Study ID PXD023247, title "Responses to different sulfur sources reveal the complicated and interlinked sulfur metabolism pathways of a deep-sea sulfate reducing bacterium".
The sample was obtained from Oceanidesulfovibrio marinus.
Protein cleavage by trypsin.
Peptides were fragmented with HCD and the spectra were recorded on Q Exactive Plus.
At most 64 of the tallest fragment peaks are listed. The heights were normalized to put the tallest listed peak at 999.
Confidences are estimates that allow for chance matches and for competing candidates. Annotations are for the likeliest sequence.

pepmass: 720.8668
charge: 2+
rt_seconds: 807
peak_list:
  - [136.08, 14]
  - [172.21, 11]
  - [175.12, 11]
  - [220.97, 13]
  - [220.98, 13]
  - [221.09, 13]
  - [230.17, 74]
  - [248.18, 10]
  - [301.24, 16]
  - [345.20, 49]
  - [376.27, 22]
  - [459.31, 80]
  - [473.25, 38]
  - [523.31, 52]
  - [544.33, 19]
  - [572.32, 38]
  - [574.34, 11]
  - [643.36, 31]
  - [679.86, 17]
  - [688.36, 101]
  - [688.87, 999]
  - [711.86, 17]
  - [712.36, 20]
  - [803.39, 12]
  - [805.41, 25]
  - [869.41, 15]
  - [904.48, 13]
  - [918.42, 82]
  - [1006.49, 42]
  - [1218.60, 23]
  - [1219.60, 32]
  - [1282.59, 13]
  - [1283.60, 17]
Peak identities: {"376.27": "y1+ +K(tmt)", "523.31": "y2+ +M(ox)", "869.41": "y5+ +AC(cam)D", "345.20": "b1+ +(tmt)-D", "473.25": "b2+ +Q", "572.32": "b3+ +V", "643.36": "b4+ +A", "803.39": "b5+ +C(cam)", "918.42": "b6+ +D", "459.31": "y2-CH4SO+", "574.34": "y3-CH4SO+", "805.41": "y5-CH4SO+", "904.48": "y6-CH4SO+", "544.33": "a3+", "688.87": "prec-CH4SO++", "711.86": "prec-H2O++", "230.17": "tag ion", "712.36": "prec-H2O++ isotope"}
First choice: (tmt)-DQVAC(cam)DM(ox)K(tmt)
Est. probability: 0.99
Other contenders: none close
Molecular formula: C53[13C]8H103N13[15N]2O20S2
Calculated mass: 1439.7154 Da
Error: +2.5 ppm
Explained intensity: 82%
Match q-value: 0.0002
Protein match: Universal stress protein (E8L03_13590, A0ABX6NH18)
Measured neutral mass: 1439.719 Da